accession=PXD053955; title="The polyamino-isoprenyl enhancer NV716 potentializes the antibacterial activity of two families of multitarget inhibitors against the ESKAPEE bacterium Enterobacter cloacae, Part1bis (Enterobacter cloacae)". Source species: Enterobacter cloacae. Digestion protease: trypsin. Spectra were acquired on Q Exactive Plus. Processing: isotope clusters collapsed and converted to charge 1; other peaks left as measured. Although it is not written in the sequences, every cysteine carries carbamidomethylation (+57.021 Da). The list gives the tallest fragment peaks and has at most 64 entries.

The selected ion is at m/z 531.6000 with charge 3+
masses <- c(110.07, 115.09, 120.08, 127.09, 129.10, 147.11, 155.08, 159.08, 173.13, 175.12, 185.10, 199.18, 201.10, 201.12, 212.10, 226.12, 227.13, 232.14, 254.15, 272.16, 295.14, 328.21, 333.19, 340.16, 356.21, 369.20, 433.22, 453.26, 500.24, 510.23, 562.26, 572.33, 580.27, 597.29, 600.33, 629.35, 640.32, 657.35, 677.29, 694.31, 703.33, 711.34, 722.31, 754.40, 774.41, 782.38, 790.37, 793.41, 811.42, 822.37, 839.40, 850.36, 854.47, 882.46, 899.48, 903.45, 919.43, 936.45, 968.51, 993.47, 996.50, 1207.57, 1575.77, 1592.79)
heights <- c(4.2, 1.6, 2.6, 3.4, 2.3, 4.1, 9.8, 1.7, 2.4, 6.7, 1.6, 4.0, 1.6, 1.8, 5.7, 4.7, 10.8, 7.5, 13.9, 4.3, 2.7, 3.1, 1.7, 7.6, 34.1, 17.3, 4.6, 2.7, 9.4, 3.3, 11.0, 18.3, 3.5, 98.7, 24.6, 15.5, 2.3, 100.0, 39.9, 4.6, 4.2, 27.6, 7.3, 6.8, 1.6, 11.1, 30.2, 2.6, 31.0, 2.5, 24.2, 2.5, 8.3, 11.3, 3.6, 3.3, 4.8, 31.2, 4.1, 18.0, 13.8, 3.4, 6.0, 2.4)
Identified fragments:
175.12,y1 +R
232.14,y2 +G
369.20,y3 +H
185.10,y3(2+)
500.24,y4 +M
597.29,y5 +P
711.34,y6 +N
782.38,y7 +A
839.40,y8 +G
936.45,y9 +P
993.47,y10 +G
356.21,b4
453.26,b5 +P
227.13,b5(2+)
600.33,b6 +F
657.35,b7 +G
754.40,b8 +P
811.42,b9 +G
882.46,b10 +A
996.50,b11 +N
580.27,y5-NH3
694.31,y6-NH3
822.37,y8-NH3
919.43,y9-NH3
562.26,y11-NH3(2+)
640.32,b7-NH3
793.41,b9-H2O
433.22,b10-NH3(2+)
1207.57,b13-NH3
328.21,a4
572.33,a6
629.35,a7
854.47,a10
968.51,a11
1592.79,prec
127.09,internal GP-CO
155.08,internal GP
212.10,internal NP
226.12,internal GAP
340.16,internal PGAN
110.07,imm H
120.08,imm F
Putative peptide: RAGAPFGPGANPMHGR - very high
Mods: none
Chemical formula: C68H105N25O18S
Calculated monoisotopic mass: 1591.7790 Da
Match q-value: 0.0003